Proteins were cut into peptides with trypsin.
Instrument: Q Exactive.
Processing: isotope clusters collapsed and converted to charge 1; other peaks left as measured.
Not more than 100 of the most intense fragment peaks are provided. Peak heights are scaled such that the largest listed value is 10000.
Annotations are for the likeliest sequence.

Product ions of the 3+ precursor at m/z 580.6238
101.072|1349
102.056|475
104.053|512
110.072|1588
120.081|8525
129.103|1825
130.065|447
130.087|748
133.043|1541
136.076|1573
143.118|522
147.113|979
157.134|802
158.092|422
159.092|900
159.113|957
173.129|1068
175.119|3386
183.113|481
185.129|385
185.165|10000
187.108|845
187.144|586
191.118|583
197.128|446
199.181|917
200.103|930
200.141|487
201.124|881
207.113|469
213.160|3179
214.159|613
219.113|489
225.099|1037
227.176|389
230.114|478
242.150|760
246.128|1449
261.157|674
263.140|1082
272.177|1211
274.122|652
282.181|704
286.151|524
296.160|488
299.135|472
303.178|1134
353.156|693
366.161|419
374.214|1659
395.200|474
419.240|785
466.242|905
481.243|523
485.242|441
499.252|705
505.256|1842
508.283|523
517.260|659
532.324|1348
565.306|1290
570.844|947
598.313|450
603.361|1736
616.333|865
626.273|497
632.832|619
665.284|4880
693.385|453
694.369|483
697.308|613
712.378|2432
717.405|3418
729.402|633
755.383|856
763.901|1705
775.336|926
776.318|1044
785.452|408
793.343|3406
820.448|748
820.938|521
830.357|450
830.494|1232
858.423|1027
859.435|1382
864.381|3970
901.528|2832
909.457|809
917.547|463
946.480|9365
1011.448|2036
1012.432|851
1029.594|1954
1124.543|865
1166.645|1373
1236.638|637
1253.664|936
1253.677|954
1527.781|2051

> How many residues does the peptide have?
Residue count: 16.

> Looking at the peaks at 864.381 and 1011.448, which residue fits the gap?
For a gap of 147.067, the match is phenylalanine (F), with residue mass 147.068.

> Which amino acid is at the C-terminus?
Arginine, i.e. R.

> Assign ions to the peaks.
y1 +R = 175.119, y2 +Q = 303.178, y3 +A = 374.214, y4 +M = 505.256, y5 +C(+57.02) = 665.284, y6 +Q = 793.343, y7 +A = 864.381, y8 +F = 1011.448, y9 +L = 1124.543, b2 +VS = 187.108, b7 = 616.333, y1-NH3 = 158.092, y2-NH3 = 286.151, y6-NH3 = 776.318, b6-H2O = 485.242, b7-H2O = 598.313, a2 = 159.113, int TGA = 230.114, int GAL = 242.150, immonium Q = 101.072, immonium M = 104.053, immonium F = 120.081, immonium C(cam) = 133.043

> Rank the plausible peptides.
VSSTGALLFAQC(+57.02)MAQR (prob. 0.99)

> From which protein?
Archaic translocase outer mitochondrial membrane 40 (Tb09.211.1240, Q38E31), residues 150 to 165.

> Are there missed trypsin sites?
There are none.

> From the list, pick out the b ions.
b2 and b7.